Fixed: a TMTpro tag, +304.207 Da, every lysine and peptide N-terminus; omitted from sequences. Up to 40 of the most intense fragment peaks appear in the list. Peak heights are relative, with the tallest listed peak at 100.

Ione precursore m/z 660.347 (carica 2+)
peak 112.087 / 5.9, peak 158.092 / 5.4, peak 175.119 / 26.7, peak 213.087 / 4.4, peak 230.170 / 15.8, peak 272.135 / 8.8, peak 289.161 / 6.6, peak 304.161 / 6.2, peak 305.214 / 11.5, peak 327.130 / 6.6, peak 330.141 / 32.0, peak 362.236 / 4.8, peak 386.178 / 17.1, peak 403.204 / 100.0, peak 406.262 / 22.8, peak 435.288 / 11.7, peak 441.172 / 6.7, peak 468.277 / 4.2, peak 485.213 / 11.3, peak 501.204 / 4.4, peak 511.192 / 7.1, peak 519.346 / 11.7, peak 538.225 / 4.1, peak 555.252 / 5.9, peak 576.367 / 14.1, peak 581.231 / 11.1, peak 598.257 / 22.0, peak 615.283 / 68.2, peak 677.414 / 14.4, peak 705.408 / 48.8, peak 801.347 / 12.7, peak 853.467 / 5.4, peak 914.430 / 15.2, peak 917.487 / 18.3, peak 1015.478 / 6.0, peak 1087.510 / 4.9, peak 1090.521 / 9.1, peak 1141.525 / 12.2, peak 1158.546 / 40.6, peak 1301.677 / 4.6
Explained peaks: 403.204 -> y3, 615.283 -> y5, 705.408 -> b4, 175.119 -> y1, 406.262 -> b1, 598.257 -> y5-NH3, 917.487 -> b6, 386.178 -> y3-NH3, 914.430 -> y8, 677.414 -> a4, 576.367 -> b3, 801.347 -> y7, 519.346 -> b2, 305.214 -> tag ion, 272.135 -> y2-NH3, 441.172 -> internal PDNN, 327.130 -> internal PDN, 289.161 -> y2, 112.087 -> R-NH3 immonium, 158.092 -> y1-NH3, 213.087 -> internal PD, 501.204 -> y4-NH3
Candidate sequences:
* TLGEPDNNR | 99%
Mods: only the fixed ones
Molecular formula: C48[13C]7H91N15[15N]2O20
Monoisotopic mass: 1318.6802 Da
Intensity explained: 70%
Neutral mass: 1318.679 Da
Residues the ladder does not order: P5-D6

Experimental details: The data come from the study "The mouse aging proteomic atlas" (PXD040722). Taxonomy: Mus musculus. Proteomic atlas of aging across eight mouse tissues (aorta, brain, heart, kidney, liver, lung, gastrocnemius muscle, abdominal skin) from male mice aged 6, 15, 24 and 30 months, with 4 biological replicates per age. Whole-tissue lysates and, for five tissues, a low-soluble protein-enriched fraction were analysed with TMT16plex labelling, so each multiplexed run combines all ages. Experimental condition: strain: C57BL/6J; genotype: wild type; mixed in run: ages 6, 15, 24 and 30 months. Digestion: trypsin. Which instrument? Orbitrap Fusion Lumos.